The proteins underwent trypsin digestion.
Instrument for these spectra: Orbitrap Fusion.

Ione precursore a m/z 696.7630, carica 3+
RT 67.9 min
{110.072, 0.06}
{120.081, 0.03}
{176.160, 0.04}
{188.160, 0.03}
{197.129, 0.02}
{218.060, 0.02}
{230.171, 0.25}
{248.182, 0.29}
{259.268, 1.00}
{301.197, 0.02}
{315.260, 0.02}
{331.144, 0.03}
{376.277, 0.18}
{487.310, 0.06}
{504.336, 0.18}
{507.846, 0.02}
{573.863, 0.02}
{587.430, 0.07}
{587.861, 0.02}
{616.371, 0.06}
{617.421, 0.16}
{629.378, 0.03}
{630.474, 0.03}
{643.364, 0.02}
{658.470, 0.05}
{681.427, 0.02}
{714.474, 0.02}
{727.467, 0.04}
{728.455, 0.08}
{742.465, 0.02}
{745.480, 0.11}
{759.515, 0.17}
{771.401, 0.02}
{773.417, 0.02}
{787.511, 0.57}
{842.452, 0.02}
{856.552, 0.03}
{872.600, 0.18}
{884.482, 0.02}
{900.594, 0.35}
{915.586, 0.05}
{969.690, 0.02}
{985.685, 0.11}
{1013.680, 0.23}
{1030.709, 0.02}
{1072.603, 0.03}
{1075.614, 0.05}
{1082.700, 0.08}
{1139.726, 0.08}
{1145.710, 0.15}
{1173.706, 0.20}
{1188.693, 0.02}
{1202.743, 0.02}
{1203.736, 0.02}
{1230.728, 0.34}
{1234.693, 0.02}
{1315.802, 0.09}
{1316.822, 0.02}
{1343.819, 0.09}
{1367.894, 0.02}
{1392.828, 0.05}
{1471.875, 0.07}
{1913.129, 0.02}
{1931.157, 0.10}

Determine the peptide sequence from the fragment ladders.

With m/z 696.7630 and charge 3+, the precursor has a neutral mass of 2087.267 Da.

y ladder as read from the C-terminus, with water plus a proton (19.018) as the base:
y1 376.277: +357.259 = K(+229.16)
y2 504.336: +128.059 = Q
y3 617.421: +113.085 = L/I
y4 745.480: +128.059 = Q
y6 915.586: +170.106 = a gap (could be A + V, or G + L/I, in either order)
y7 1075.614: +160.028 = C(+57.02)
y8 1188.693: +113.079 = L/I
Delta mass, final y ion to intact peptide (MH+): 899.58 = residues left unassigned

b ions: N-terminus first, starting mass one proton (1.007):
b1 587.430: +586.423 = K(+229.16) with the terminal +229.16
b2 658.470: +71.040 = A
b3 787.511: +129.041 = E
b4 900.594: +113.083 = L/I
b5 1013.680: +113.086 = L/I
b6 1173.706: +160.026 = C(+57.02)
b7 1230.728: +57.022 = G
b8 1343.819: +113.091 = L/I
b9 1471.875: +128.056 = Q
Difference between MH+ less water and the last b ion: 598.39 = residues left unassigned

(+229.16)-K(+229.16)AELLC(+57.02)GIQLQK(+229.16), calculated mass 2087.275 Da, is the peptide that was matched. The mass differences alone cannot distinguish L from I.

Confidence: firm, 99%
What each peak is:
218.060,internal C(+57.02)G
230.171,whole tag
331.144,internal LC(+57.02)G
376.277,y1
487.310,y2-NH3
504.336,y2
587.430,b1
617.421,y3
630.474,a2
658.470,b2
727.467,y4-H2O
728.455,y4-NH3
745.480,y4
759.515,a3
787.511,b3
872.600,a4
900.594,b4
915.586,y6
985.685,a5
1013.680,b5
1075.614,y7
1145.710,a6
1173.706,b6
1188.693,y8
1202.743,a7
1230.728,b7
1343.819,b8
1471.875,b9